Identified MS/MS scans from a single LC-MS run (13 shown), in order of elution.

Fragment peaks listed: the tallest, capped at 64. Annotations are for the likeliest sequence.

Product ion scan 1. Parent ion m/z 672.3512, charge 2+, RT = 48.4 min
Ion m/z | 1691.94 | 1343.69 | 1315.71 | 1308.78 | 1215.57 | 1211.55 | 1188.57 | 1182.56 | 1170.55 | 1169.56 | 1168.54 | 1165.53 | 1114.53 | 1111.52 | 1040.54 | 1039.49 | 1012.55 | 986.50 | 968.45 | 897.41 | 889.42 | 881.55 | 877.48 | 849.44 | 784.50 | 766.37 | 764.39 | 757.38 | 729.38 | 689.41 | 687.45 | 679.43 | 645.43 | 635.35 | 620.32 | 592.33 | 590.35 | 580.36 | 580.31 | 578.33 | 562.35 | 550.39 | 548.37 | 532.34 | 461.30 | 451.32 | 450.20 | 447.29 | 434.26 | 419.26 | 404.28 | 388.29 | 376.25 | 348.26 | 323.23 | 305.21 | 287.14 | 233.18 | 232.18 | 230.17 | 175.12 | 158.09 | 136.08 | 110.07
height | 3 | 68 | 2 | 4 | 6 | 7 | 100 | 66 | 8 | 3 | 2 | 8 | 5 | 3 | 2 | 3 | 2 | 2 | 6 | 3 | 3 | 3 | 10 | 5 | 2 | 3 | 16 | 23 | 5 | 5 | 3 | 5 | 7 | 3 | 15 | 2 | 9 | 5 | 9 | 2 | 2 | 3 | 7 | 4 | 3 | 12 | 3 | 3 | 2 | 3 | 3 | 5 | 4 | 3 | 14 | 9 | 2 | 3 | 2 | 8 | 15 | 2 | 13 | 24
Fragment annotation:
- precursor, 1343.69
- b_5, 764.39
- y_1, 175.12
- Y immonium, 136.08
- b_6, 877.48
- cleaved tag, 305.21
- y_4, 580.31
- y_8, 968.45
- b_1, 376.25
- b_2, 447.29
- y_7, 897.41
- y_3-NH3, 450.20
- y_6, 766.37
- a_1, 348.26
- b_4, 635.35
- b_3, 578.33
- b_7, 1040.54
- y_1-NH3, 158.09
- a_7, 1012.55
- y_2-NH3, 287.14
Candidates:
1. [TMTpro]-AAMGELYER (prob. 99%)
Share of listed intensity explained: 30%
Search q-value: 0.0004
Protein's organism: Rattus norvegicus
Measured neutral mass: 1342.688 Da

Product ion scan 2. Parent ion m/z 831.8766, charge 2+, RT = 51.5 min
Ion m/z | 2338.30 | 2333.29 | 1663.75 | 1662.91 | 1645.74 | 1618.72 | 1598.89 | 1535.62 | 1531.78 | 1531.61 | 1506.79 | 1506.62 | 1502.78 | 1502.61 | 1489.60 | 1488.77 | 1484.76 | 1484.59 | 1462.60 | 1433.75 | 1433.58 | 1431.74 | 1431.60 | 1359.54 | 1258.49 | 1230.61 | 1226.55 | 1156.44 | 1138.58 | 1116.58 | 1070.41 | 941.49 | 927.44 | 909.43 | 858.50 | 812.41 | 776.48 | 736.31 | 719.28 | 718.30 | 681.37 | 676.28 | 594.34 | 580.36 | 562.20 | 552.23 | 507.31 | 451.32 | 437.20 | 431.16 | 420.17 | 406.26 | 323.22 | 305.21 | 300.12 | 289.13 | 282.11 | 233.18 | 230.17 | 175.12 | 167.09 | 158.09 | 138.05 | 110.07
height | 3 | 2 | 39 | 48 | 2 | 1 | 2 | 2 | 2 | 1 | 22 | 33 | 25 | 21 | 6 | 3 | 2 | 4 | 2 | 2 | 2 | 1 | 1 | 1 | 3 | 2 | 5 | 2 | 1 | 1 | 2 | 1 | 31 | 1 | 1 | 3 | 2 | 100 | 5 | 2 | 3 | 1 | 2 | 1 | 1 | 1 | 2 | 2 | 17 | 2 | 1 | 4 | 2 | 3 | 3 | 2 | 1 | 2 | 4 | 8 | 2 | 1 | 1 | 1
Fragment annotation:
- y_6, 736.31
- b_6, 927.44
- y_3, 437.20
- y_1, 175.12
- y_6-NH3, 719.28
- b_9, 1226.55
- b_1, 406.26
- int(DPS), 300.12
- cleaved tag, 305.21
- b_4, 681.37
- b_5, 812.41
- y_6-H2O, 718.30
- b_3, 594.34
- y_2-NH3, 289.13
- b_2, 507.31
- y_10, 1156.44
- int(SMDP), 431.16
- b_6-H2O, 909.43
- int(DPS-H2O), 282.11
- y_4, 552.23
- y_1-NH3, 158.09
- int(PSDMM), 562.20
- y_3-NH3, 420.17
Candidates:
1. [TMTpro]-TTSSMDPSDMMR (prob. 99%)
Share of listed intensity explained: 44%
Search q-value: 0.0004
Protein's organism: Rattus norvegicus
Measured neutral mass: 1661.739 Da

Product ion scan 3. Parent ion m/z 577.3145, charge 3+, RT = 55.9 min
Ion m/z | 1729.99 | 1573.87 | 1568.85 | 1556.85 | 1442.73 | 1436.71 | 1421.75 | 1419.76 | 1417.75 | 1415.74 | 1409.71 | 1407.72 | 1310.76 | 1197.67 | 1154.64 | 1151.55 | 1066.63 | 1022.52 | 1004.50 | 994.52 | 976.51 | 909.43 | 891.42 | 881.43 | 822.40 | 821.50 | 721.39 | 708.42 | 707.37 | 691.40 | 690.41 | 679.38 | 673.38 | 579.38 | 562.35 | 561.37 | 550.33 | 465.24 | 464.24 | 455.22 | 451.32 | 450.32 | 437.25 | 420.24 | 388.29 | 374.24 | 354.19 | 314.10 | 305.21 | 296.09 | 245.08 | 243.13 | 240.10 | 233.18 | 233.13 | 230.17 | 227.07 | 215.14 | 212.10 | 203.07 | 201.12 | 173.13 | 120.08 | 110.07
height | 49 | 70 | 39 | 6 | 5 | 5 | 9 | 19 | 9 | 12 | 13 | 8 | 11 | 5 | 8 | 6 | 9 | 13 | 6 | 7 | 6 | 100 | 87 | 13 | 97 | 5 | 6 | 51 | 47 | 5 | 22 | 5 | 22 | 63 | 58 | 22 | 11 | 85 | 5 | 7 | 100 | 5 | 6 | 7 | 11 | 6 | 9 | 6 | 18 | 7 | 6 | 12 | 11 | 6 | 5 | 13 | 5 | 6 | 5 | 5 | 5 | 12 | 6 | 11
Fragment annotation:
- b_5, 909.43
- y_1, 451.32
- b_4, 822.40
- b_5-H2O, 891.42
- b_1, 465.24
- y_2, 579.38
- y_2-NH3, 562.35
- y_3, 708.42
- b_3, 707.37
- y_2-H2O, 561.37
- y_3-H2O, 690.41
- cleaved tag, 305.21
- a_5, 881.43
- b_6, 1022.52
- int(SL-CO), 173.13
- int(LE), 243.13
- a_2, 550.33
- a_6, 994.52
- int(LE-CO), 215.14
- int(ED), 245.08
- a_1, 437.25
- b_6-H2O, 1004.50
- b_7, 1151.55
- a_3, 679.38
- int(DS), 203.07
- y_4, 821.50
- int(ED-H2O), 227.07
- y_3-NH3, 691.40
- int(SL), 201.12
Candidates:
1. [TMTpro]-C[Carbamidomethyl]LEDSLEQK[TMTpro] (prob. 99%)
Share of listed intensity explained: 67%
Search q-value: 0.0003
Protein's organism: Rattus norvegicus
Measured neutral mass: 1728.922 Da
Probably co-isolated: [TMTpro]-DLMGFGTK[TMTpro]PR, charge 3, m/z 577.34; its peaks: b_4 721.39, y_7 1066.63, y_8 1197.67, y_9 1310.76

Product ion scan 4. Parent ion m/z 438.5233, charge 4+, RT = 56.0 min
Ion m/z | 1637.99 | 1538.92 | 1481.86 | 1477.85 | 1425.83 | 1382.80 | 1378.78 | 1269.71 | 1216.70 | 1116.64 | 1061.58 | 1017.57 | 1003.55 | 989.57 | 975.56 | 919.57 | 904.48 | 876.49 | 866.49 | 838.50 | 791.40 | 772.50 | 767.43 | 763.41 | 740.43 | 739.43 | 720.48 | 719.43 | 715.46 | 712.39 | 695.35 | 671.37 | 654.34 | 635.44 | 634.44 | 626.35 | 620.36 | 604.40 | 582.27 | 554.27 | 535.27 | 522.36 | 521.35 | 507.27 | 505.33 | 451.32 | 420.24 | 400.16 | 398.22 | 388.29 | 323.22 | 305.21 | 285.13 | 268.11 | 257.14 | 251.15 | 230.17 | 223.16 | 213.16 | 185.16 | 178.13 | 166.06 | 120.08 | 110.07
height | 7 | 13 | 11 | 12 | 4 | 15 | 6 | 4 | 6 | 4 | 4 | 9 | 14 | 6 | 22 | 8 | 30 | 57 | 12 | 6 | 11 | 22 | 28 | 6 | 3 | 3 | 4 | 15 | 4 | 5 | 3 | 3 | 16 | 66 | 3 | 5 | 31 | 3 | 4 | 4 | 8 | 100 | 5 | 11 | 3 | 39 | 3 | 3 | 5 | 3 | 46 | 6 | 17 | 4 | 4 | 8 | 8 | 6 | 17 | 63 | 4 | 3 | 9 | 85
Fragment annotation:
- y_2, 522.36
- H immonium, 110.07
- y_3, 635.44
- y_1, 451.32
- y_4, 772.50
- y_6-NH3, 1017.57
- F immonium, 120.08
- y_5, 919.57
- cleaved tag, 305.21
- y_8-H2O, 1216.70
- int(FHL), 398.22
- b_7, 1116.64
- y_2-NH3, 505.33
- int(DFH), 400.16
Candidates:
1. [TMTpro]-IVISDFHLAK[TMTpro] (prob. 98%)
Share of listed intensity explained: 38%
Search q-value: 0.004
Protein's organism: Rattus norvegicus
Measured neutral mass: 1750.064 Da

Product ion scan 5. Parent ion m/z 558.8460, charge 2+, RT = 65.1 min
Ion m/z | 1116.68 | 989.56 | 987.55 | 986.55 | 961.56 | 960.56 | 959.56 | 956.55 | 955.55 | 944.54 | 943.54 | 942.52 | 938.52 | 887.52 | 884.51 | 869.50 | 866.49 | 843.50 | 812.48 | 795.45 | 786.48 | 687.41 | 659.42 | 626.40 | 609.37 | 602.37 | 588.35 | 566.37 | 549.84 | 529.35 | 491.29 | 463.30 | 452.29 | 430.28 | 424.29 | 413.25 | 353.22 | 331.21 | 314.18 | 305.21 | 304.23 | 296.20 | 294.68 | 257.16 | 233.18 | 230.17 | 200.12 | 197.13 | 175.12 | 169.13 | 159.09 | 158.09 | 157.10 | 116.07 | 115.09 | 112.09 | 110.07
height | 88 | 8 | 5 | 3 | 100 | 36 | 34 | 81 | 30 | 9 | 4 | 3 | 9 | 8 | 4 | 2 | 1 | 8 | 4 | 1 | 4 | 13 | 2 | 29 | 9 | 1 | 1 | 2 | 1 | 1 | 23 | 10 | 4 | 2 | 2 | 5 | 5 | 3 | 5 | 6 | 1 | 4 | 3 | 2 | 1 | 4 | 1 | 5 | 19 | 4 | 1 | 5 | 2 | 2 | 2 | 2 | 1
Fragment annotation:
- precursor, 1116.68
- y_6, 626.40
- b_1, 491.29
- y_1, 175.12
- b_3, 687.41
- a_1, 463.30
- y_6-NH3, 609.37
- b_5, 843.50
- cleaved tag, 305.21
- y_4-NH3, 413.25
- int(PVVG), 353.22
- y_3-NH3, 314.18
- y_1-NH3, 158.09
- int(PVVGV), 452.29
- int(PVV), 296.20
- b_4, 786.48
- y_3, 331.21
- a_3, 659.42
- y_4, 430.28
- y_2-NH3, 257.16
- R-NH3 immonium, 112.09
- W immonium, 159.09
- y_5, 529.35
- precursor-H2O++, 549.84
- b_2, 588.35
Candidates:
1. [TMTpro]-WPVVGVR (prob. 99%)
Share of listed intensity explained: 40%
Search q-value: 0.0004
Protein's organism: Rattus norvegicus
Measured neutral mass: 1115.677 Da

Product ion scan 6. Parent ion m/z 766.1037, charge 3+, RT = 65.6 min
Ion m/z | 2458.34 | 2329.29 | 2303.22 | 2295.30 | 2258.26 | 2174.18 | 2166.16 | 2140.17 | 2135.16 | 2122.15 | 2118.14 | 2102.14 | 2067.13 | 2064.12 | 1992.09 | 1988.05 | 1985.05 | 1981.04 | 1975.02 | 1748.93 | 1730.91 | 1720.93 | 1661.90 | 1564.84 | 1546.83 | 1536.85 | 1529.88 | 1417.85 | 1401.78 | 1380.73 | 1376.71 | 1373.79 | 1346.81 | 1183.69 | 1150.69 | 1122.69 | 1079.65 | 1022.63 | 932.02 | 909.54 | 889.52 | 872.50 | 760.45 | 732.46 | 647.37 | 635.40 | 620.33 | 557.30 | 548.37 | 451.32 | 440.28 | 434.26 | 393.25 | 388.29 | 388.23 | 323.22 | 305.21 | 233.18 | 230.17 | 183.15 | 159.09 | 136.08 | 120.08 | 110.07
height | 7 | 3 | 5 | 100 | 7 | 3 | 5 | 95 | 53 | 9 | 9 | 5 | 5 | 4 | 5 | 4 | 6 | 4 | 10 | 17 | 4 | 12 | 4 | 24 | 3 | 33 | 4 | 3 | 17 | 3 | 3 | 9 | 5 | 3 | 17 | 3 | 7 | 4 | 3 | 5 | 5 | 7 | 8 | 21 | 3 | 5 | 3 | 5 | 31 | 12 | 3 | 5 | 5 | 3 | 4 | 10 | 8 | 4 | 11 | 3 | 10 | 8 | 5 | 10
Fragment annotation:
- a_11, 1536.85
- y_2, 548.37
- b_11, 1564.84
- y_4, 732.46
- b_10, 1401.78
- b_13, 1748.93
- y_1, 451.32
- a_13, 1720.93
- W immonium, 159.09
- a_10, 1373.79
- cleaved tag, 305.21
- Y immonium, 136.08
- b_4-NH3, 872.50
- b_4, 889.52
- b_1, 434.26
- y_3, 635.40
- b_13-H2O, 1730.91
- b_12, 1661.90
- y_14++, 932.02
- b_2, 620.33
- b_11-H2O, 1546.83
Candidates:
1. [TMTpro]-EWIRPLASGSYPSPK[TMTpro] (prob. 99%)
Share of listed intensity explained: 34%
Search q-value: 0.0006
Measured neutral mass: 2295.289 Da

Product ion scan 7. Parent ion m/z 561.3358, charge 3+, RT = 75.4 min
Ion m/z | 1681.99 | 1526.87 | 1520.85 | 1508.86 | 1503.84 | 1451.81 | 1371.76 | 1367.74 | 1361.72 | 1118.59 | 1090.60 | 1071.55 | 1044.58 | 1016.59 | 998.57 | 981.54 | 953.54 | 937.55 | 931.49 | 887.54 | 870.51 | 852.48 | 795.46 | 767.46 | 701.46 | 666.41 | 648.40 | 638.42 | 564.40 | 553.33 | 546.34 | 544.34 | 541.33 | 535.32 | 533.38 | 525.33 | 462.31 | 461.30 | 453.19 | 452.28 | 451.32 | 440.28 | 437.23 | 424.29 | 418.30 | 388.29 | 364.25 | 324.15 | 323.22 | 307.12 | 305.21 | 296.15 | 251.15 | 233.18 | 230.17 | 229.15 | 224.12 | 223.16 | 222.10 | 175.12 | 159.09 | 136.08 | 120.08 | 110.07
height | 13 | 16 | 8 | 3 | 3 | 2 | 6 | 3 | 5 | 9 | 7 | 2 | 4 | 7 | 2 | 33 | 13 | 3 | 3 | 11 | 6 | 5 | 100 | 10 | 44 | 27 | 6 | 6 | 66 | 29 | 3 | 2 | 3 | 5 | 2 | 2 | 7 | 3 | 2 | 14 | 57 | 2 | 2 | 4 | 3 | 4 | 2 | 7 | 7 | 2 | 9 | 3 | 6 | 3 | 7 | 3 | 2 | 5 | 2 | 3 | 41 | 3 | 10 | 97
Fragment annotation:
- b_4, 795.46
- H immonium, 110.07
- y_2, 564.40
- y_1, 451.32
- y_3, 701.46
- W immonium, 159.09
- b_5, 981.54
- b_2, 553.33
- b_3, 666.41
- b_1, 452.28
- a_5, 953.54
- precursor, 1681.99
- y_4, 887.54
- a_4, 767.46
- F immonium, 120.08
- b_6, 1118.59
- cleaved tag, 305.21
- y_5, 1016.59
- int(WH), 324.15
- a_6, 1090.60
- a_3, 638.42
- b_3-H2O, 648.40
- y_4-NH3, 870.51
- int(HL), 251.15
- int(HL-CO), 223.16
- b_2-H2O, 535.32
- a_1, 424.29
- int(WH-CO), 296.15
- int(EWH), 453.19
- int(WHL), 437.23
- y_5-H2O, 998.57
- a_2, 525.33
Candidates:
1. [TMTpro]-FTIEWHLK[TMTpro] (prob. 99%)
Share of listed intensity explained: 84%
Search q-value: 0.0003
Protein's organism: Rattus norvegicus
Measured neutral mass: 1680.986 Da

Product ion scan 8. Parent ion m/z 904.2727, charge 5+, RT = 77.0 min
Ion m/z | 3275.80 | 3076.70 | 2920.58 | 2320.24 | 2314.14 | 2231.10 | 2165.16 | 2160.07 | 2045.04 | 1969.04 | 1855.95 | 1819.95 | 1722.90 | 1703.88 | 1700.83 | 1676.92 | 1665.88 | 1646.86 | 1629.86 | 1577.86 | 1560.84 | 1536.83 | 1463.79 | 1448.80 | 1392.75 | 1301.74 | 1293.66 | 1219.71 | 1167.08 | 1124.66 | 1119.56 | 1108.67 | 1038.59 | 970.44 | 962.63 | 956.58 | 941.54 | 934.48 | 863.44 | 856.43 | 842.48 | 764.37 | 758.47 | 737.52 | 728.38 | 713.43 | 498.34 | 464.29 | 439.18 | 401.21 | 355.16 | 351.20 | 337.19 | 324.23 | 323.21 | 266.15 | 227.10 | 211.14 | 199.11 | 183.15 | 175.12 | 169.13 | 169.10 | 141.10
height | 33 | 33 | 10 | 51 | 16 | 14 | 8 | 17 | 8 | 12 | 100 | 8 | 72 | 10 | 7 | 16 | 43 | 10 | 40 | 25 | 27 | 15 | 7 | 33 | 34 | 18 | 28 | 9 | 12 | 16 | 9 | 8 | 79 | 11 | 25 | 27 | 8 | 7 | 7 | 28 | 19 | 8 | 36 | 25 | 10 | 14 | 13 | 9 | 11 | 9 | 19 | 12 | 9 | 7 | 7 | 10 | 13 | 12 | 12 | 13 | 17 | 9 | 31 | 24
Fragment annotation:
- y_9, 1038.59
- b_10, 1722.90
- b_9, 1665.88
- y_12, 1392.75
- y_14, 1560.84
- b_3, 962.63
- b_1, 737.52
- y_7, 842.48
- int(PEQ), 355.16
- y_1, 175.12
- b_8, 1536.83
- y_6, 713.43
- y_4, 498.34
- b_16++, 1167.08
- int(PPED), 439.18
- int(PAP), 266.15
- b_5, 1219.71
- y_8, 941.54
- b_11, 1819.95
- int(PLL), 324.23
- y_13, 1463.79
Candidates:
1. [TMTpro]-K[TMTpro]PQPC[Carbamidomethyl]TESEGPPEDATPLLAETPAPEQPVESQPLLR (prob. 90%)
Share of listed intensity explained: 37%
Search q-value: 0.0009
Measured neutral mass: 4516.327 Da

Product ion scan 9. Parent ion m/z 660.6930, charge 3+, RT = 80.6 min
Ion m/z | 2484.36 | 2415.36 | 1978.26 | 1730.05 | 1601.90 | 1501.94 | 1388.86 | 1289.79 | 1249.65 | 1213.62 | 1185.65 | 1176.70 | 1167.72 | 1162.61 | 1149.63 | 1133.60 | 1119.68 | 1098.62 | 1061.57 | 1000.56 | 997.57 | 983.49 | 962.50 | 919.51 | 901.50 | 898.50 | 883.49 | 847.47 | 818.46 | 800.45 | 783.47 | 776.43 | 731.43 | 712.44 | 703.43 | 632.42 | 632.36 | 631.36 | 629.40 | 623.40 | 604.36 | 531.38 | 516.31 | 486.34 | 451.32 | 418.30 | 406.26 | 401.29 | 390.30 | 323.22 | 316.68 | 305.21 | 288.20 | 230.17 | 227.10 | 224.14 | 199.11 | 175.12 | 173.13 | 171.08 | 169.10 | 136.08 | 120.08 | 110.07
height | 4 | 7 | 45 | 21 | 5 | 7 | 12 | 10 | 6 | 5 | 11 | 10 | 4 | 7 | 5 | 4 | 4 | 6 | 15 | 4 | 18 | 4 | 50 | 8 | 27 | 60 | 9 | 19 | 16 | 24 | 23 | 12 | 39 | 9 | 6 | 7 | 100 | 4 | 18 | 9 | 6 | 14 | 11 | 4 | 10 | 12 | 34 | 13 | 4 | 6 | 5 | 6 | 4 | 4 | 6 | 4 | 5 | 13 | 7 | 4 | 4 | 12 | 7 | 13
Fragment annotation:
- b_3, 632.36
- y_8-CH4SO, 898.50
- y_8, 962.50
- b_4, 731.43
- b_1, 406.26
- b_6-H2O, 901.50
- b_5-H2O, 800.45
- y_7-CH4SO, 783.47
- y_7, 847.47
- y_9-CH4SO, 997.57
- y_5, 629.40
- b_5, 818.46
- y_9, 1061.57
- y_1, 175.12
- y_3, 401.29
- y_6, 776.43
- y_4, 516.31
- y_11-CH4SO, 1185.65
- y_6-CH4SO, 712.44
- b_6, 919.51
- y_10, 1162.61
- int(PE), 227.10
- y_10-CH4SO, 1098.62
- a_4, 703.43
- cleaved tag, 305.21
- y_11, 1249.65
- a_3, 604.36
- int(PE-CO), 199.11
- b_7-H2O, 1000.56
- y_2, 288.20
- b_8, 1133.60
Candidates:
1. [TMTpro]-TPEVSTVDAM[Oxidation]LDLIR (prob. 99%)
Share of listed intensity explained: 68%
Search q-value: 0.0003
Protein's organism: Rattus norvegicus
Measured neutral mass: 1979.057 Da

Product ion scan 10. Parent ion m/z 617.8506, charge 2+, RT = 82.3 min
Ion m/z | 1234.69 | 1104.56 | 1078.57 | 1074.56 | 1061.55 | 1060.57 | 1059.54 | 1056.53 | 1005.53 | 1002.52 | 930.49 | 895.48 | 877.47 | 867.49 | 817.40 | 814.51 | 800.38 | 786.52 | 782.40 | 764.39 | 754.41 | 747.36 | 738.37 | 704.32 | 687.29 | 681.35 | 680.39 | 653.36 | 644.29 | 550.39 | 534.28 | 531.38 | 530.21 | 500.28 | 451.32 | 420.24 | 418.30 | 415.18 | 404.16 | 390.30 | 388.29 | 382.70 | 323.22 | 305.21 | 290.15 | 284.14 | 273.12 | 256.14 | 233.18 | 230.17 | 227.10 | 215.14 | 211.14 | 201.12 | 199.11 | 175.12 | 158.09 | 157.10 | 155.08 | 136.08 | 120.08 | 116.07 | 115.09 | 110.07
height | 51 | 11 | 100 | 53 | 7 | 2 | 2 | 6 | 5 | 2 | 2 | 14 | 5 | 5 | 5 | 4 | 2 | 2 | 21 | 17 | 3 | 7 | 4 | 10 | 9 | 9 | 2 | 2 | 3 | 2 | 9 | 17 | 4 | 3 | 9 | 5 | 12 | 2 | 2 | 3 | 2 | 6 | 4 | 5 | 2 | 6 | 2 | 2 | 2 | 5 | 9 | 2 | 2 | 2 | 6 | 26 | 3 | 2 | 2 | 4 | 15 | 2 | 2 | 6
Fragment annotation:
- precursor, 1234.69
- y_1, 175.12
- b_2, 531.38
- b_1, 418.30
- y_5, 704.32
- y_5-NH3, 687.29
- y_6, 817.40
- cleaved tag, 305.21
- b_4, 814.51
- a_1, 390.30
- y_1-NH3, 158.09
- y_2-NH3, 273.12
- y_6-NH3, 800.38
- y_3-NH3, 404.16
- a_4, 786.52
- y_2, 290.15
Candidates:
1. [TMTpro]-LLPWMDR (prob. 95%)
Share of listed intensity explained: 29%
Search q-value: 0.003
Protein's organism: Rattus norvegicus
Measured neutral mass: 1233.687 Da

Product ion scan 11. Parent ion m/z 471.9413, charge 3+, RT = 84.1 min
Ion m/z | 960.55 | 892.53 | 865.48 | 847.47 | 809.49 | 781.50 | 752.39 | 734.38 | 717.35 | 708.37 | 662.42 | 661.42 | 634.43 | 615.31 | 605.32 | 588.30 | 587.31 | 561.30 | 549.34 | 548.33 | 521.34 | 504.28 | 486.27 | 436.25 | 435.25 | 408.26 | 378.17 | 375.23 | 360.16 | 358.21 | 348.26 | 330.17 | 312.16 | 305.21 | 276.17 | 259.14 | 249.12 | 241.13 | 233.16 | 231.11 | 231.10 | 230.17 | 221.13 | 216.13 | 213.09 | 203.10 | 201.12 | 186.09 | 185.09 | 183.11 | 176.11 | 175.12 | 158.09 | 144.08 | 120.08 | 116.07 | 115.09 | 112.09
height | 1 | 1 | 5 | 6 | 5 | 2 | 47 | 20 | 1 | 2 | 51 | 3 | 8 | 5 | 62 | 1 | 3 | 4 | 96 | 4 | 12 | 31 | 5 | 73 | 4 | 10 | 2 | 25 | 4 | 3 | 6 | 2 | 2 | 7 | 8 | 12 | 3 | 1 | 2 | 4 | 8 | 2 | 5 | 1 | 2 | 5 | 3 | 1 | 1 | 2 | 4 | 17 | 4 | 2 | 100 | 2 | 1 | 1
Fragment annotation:
- F immonium, 120.08
- b_2, 549.34
- b_1, 436.25
- y_5, 605.32
- b_3, 662.42
- y_6, 752.39
- y_4, 504.28
- y_3, 375.23
- y_6-H2O, 734.38
- y_1, 175.12
- a_2, 521.34
- y_2-NH3, 259.14
- a_1, 408.26
- y_2, 276.17
- int(TE), 231.10
- a_3, 634.43
- cleaved tag, 305.21
- y_7-H2O, 847.47
- int(TE-CO), 203.10
- b_4, 809.49
- y_4-H2O, 486.27
- int(FT-CO), 221.13
- y_7, 865.48
- int(FT-H2O), 231.11
- y_1-NH3, 158.09
- int(FTE-H2O), 360.16
- int(VT), 201.12
- y_3-NH3, 358.21
- y_5-H2O, 587.31
- int(FT), 249.12
- int(TEV), 330.17
- a_4, 781.50
- int(FTE), 378.17
- int(VT-H2O), 183.11
- int(TE-H2O), 213.09
- int(TEV-H2O), 312.16
- R-NH3 immonium, 112.09
- y_8-H2O, 960.55
- b_5-H2O, 892.53
- y_5-NH3, 588.30
Candidates:
1. [TMTpro]-MLLFTEVTR (prob. 99%)
Share of listed intensity explained: 94%
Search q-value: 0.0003
Protein's organism: Rattus norvegicus
Measured neutral mass: 1412.802 Da

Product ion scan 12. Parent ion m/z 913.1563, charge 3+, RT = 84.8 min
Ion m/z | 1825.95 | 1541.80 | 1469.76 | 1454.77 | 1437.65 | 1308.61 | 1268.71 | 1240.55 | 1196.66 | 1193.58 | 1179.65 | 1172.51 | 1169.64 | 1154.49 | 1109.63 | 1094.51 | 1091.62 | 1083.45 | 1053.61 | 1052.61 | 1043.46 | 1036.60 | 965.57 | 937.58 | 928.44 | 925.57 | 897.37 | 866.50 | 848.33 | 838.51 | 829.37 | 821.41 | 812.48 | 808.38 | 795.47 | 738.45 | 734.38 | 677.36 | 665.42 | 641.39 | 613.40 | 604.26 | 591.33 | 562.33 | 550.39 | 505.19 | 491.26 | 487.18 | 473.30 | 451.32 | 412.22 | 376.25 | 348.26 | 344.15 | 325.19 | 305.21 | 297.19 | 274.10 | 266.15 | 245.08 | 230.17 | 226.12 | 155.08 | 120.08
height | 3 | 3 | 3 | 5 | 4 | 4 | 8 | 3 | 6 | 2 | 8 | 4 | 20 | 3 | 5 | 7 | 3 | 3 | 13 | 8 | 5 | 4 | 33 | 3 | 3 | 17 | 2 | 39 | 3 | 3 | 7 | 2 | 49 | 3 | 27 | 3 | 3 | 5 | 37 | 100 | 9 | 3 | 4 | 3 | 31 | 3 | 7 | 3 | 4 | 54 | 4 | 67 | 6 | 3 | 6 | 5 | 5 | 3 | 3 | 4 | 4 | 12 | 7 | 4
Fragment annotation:
- b_4, 641.39
- b_1, 376.25
- y_1, 451.32
- y_4, 812.48
- b_7, 866.50
- y_3, 665.42
- b_8, 965.57
- y_2, 550.39
- b_6, 795.47
- y_7, 1169.64
- y_5, 925.57
- int(APG), 226.12
- a_4, 613.40
- y_8, 1268.71
- b_9, 1052.61
- int(PG), 155.08
- int(PPAPGA), 491.26
- b_11, 1196.66
- a_1, 348.26
- int(PGAV), 325.19
- cleaved tag, 305.21
- y_10, 1454.77
- b_10, 1109.63
- b_2, 473.30
- y_6-H2O, 1036.60
- int(PGAVS), 412.22
- F immonium, 120.08
- int(DE), 245.08
- b_10-H2O, 1091.62
- int(PPA), 266.15
- b_14, 1469.76
- int(EVD), 344.15
- a_7, 838.51
- b_5, 738.45
- int(SGE), 274.10
- a_8, 937.58
- y_11, 1541.80
Candidates:
1. [TMTpro]-APPAPGAVSGSSGEVDELFDVK[TMTpro] (prob. 99%)
Share of listed intensity explained: 84%
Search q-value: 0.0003
Measured neutral mass: 2736.447 Da

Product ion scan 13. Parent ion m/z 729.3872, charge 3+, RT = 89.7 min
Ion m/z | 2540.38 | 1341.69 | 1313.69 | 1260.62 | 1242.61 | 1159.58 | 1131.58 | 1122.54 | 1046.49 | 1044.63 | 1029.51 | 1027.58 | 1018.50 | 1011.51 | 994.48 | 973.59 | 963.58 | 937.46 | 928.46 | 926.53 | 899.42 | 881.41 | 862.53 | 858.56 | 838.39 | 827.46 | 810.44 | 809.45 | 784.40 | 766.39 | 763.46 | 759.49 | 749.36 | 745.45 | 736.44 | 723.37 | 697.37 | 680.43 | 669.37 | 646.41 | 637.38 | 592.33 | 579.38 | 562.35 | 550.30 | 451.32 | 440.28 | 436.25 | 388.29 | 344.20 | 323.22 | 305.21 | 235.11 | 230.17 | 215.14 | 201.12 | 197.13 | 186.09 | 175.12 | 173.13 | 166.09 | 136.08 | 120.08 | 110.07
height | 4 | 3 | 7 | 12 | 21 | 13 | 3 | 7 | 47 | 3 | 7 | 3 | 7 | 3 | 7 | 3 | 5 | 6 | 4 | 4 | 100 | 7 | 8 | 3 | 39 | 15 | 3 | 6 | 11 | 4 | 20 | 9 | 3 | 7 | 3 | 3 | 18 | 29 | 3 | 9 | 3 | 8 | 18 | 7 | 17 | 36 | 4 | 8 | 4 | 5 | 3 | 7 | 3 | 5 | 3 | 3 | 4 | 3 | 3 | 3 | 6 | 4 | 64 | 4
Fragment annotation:
- b_5, 899.42
- F immonium, 120.08
- b_6, 1046.49
- y_1, 451.32
- y_3, 680.43
- b_8-H2O, 1242.61
- y_4-CH4SO, 763.46
- b_3, 697.37
- y_2, 579.38
- b_2, 550.30
- y_4, 827.46
- b_7, 1159.58
- b_8, 1260.62
- b_4, 784.40
- b_1, 436.25
- y_5-CH4SO, 862.53
- y_2-NH3, 562.35
- a_6, 1018.50
- b_5-H2O, 881.41
- cleaved tag, 305.21
- y_4-H2O, 809.45
- y_6-CH4SO, 963.58
- int(LT-H2O), 197.13
- y_5, 926.53
- b_4-H2O, 766.39
- y_6, 1027.58
- int(TV-CO), 173.13
- a_3, 669.37
- a_7, 1131.58
- int(TV), 201.12
- int(LT), 215.14
- b_9-H2O, 1341.69
- int(FS), 235.11
- y_4-NH3, 810.44
Candidates:
1. [TMTpro]-MNFSDFLTVM[Oxidation]TQK[TMTpro] (prob. 99%)
Share of listed intensity explained: 74%
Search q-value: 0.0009
Measured neutral mass: 2185.140 Da
Probably co-isolated: [TMTpro]-IVEIVDAITTTAQSHQR, charge 3, m/z 729.41; its peaks: y_1 175.12, b_3 646.41, b_4 759.49, b_5 858.56, y_8 928.46, b_6 973.59, y_9 1029.51, b_7 1044.63

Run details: organism=Rattus norvegicus. Experimental condition: material: hippocampus; time: young adult (8 weeks old at start); tmt mix: ethanol gavage and water gavage rats; fraction: 18. The protease here was trypsin. Tandem mass spectra were obtained on Q Exactive HF.